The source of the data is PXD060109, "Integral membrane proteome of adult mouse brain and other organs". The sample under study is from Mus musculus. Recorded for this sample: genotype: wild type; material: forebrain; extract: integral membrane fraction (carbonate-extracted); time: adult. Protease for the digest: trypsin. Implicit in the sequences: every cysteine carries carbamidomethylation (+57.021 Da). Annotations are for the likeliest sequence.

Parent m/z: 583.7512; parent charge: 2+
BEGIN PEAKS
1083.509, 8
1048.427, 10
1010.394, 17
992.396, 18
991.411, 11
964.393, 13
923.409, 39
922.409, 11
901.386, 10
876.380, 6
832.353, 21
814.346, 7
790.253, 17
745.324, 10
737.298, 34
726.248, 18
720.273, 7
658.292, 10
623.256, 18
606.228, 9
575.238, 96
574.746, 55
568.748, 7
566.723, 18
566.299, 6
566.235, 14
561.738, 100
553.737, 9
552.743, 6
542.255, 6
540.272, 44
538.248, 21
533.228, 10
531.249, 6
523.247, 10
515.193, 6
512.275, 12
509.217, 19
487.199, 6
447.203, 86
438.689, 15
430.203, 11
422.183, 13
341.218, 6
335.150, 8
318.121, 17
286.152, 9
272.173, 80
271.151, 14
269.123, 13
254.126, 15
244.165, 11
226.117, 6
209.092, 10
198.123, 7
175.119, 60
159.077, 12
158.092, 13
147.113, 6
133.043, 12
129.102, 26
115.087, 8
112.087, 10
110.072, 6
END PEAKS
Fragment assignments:
  175.12 y1 +R
  335.15 y2 +C
  422.18 y3 +S
  509.22 y4 +S
  623.26 y5 +N
  737.30 y6 +N
  447.20 y7^2 +R
  533.23 y9^2 +GD
  159.08 b2 +TG
  430.20 b4 +DR
  658.29 b6 +NN
  745.32 b7 +S
  832.35 b8 +S
  992.40 b9 +C
  158.09 y1-NH3
  318.12 y2-NH3
  606.23 y5-NH3
  720.27 y6-NH3
  876.38 y7-NH3
  438.69 y7-NH3^2
  991.41 y8-NH3
  1048.43 y9-NH3
  814.35 b8-H2O
  964.39 a9
  574.75 parent-H2O^2
  575.24 parent-NH3^2
  271.15 internal RN
  112.09 imm(R-NH3)
  133.04 imm(C(cam))
Likeliest peptide: TGDRNNSSCR
Posterior probability: 99%
Modified residues: only the fixed ones | Elemental formula: C41H71N19O19S | Calculated mass: 1165.4894 Da | Explained intensity: 51% | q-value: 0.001 | Protein match: Gap junction alpha-1 protein (Gja1, P23242) | Organism: Mus musculus